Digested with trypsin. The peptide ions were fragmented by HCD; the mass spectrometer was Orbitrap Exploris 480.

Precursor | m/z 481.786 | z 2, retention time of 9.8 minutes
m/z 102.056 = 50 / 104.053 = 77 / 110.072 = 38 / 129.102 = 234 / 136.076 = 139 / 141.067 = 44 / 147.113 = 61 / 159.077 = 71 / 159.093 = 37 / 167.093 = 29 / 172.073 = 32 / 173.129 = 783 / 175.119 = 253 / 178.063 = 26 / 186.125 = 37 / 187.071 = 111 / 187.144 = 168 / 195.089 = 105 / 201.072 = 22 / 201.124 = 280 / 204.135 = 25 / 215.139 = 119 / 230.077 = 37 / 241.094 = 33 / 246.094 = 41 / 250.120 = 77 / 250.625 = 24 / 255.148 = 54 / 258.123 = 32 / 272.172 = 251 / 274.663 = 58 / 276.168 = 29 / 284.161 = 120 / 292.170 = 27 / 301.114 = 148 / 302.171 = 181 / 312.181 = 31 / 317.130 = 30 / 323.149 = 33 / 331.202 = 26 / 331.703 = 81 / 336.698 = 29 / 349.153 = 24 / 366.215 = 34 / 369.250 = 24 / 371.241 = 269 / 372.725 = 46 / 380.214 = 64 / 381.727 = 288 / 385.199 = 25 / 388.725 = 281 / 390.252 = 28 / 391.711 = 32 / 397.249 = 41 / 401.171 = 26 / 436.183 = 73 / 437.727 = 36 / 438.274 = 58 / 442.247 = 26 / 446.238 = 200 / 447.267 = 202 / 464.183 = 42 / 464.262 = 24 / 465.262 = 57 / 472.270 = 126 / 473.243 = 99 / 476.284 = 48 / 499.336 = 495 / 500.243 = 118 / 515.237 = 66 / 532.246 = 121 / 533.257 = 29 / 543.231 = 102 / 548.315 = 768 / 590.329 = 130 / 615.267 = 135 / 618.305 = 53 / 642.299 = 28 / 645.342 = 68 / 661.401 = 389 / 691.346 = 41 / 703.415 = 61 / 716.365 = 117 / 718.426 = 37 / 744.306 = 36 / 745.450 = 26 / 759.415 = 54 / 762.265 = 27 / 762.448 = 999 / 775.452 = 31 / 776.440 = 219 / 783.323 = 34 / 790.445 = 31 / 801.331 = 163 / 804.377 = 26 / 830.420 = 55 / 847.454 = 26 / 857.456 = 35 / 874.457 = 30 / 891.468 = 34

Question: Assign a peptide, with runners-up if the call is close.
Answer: SITITGSKR
Match confidence: 99%

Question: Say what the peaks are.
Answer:
int TG-H2O: 141.067
int TG: 159.077
a(2): 173.129
y(1): 175.119
int IT-CO: 187.144
b(2): 201.124
int IT: 215.139
y(5)^2: 274.663
b(3)-H2O: 284.161
b(3): 302.171
y(6)^2: 331.202
y(7)-H2O^2: 372.725
y(7)^2: 381.727
b(4)-H2O: 397.249
y(8)^2: 438.274
y(4): 447.267
y(5): 548.315
y(6): 661.401
y(7): 762.448
Likely co-fragmented peptide: GHQGYVGEDGMHR [z=3] - b(2) 195.089, y(2) 312.181, b(3) 323.149, y(4) 500.243, b(5) 543.231, y(5) 615.267, b(6) 642.299, y(6) 744.306, y(7) 801.331